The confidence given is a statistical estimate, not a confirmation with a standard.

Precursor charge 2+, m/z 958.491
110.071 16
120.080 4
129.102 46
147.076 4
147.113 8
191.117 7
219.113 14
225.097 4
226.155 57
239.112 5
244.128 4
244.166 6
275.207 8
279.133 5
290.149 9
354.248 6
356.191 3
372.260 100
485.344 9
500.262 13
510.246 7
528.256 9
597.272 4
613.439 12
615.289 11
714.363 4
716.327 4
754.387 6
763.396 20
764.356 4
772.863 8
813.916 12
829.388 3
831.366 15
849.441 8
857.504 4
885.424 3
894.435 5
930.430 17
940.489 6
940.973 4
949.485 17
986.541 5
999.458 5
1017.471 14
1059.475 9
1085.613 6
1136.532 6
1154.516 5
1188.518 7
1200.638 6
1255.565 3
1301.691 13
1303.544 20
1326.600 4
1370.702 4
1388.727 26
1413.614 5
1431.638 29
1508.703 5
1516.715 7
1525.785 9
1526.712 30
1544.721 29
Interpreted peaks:
* 110.071 = imm. H
* 120.080 = imm. F
* 129.102 = y1-H2O
* 147.113 = y1
* 191.117 = a2
* 219.113 = b2
* 225.097 = int. HS
* 226.155 = int. PK
* 239.112 = int. TH
* 244.128 = int. DK
* 275.207 = y2
* 290.149 = b3
* 354.248 = y3-H2O
* 372.260 = y3
* 485.344 = y4
* 500.262 = a5
* 510.246 = b5-H2O
* 528.256 = b5
* 597.272 = b6-H2O
* 613.439 = y5
* 615.289 = b6
* 754.387 = y13-H2O^2
* 763.396 = y13^2
* 764.356 = b14-NH3^2
* 772.863 = b14^2
* 813.916 = y14^2
* 831.366 = b8
* 849.441 = y15^2
* 857.504 = y7
* 930.430 = b9
* 949.485 = p-H2O^2
* 986.541 = y8
* 1059.475 = b10
* 1085.613 = y9
* 1188.518 = b11
* 1200.638 = y10
* 1301.691 = y11
* 1303.544 = b12
* 1370.702 = y12-H2O
* 1388.727 = y12
* 1413.614 = b13-H2O
* 1431.638 = b13
* 1525.785 = y13
* 1526.712 = b14-H2O
* 1544.721 = b14
Likeliest peptide: AFATHSTDVEEDKIPKK (high)
Modified residues: none
Chemical formula: C84H134N22O29
Backbone bonds with an ion: 15 of 16
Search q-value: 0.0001
Protein: S-arrestin (SAG, P08168)
Location: 151-167
Neutral mass: 1914.967 Da
Order not fixed by the main ion series: A1-F2

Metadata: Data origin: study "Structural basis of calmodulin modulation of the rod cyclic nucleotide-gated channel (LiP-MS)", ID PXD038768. In terms of species, the sample is from Bos taurus. Recorded for this sample: material: rod outer segment membranes. Protease for the digest: trypsin. Instrument: Orbitrap Exploris 480; fragmentation: HCD.